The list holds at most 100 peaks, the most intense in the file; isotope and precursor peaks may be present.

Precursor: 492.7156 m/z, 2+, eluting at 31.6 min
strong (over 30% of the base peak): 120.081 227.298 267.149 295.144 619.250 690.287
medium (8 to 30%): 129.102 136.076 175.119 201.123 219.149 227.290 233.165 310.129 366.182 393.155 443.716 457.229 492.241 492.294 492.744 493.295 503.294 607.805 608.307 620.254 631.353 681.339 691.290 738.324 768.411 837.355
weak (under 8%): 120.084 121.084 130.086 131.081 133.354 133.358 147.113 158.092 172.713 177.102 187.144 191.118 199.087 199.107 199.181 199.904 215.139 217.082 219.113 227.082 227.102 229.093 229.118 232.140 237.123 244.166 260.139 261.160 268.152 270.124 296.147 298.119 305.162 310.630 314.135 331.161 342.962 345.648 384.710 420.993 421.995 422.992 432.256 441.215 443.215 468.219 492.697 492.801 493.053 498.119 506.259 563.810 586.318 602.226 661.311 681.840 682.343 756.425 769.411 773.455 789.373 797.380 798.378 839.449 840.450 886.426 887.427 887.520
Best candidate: no peptide assigned
Measured neutral mass: 983.417 Da

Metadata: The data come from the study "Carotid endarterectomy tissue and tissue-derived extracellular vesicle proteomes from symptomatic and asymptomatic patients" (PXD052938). The sample analysed here came from Homo sapiens. Tissue was pulverised and extracted in RIPA buffer. EVs were isolated by collagenase digestion, size exclusion chromatography and density gradient ultracentrifugation. Digestion used the PreOmics iST kit (Lys-C/trypsin). Label-free LC-MS/MS was run on an Orbitrap Exploris 480. Proteolysis was carried out with trypsin. Run on Orbitrap Exploris 480, fragmented with HCD.